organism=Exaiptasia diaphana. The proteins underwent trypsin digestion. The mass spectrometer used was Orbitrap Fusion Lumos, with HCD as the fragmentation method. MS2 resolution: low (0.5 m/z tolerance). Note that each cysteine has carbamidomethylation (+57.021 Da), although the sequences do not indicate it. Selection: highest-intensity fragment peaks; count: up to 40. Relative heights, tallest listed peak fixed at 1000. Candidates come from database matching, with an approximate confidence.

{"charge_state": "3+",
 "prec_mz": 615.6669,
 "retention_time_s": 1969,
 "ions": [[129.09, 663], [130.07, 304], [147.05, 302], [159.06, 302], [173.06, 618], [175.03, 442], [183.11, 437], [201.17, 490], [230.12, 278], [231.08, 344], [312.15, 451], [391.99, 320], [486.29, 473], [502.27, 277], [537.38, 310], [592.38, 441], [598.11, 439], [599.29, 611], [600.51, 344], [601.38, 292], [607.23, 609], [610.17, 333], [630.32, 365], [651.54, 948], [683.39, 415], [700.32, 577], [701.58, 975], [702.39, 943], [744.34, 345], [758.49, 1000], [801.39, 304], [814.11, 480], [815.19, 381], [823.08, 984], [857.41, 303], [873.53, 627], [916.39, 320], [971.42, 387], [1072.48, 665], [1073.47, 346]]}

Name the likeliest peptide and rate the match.
VTELTTQTNNLQQAKR
Conf.: near certain

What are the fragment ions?
175.03 is y1, 502.27 is y4, 630.32 is y5, 857.41 is y7, 971.42 is y8, 486.29 is y8++, 1072.48 is y9, 651.54 is y11++, 758.49 is y13++, 823.08 is y14++, 873.53 is y15++, 201.17 is b2, 599.29 is b11-H2O++, 173.06 is a2, 1073.47 is y9 M+1

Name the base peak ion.
m/z 758.49 represents y13++, namely the last 13 residues (LTTQTNNLQQAKR), charge 2+.

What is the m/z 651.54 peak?
mz=651.54; ion=y11++; description=the last 11 residues (TQTNNLQQAKR), charge 2+

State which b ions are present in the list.
b2.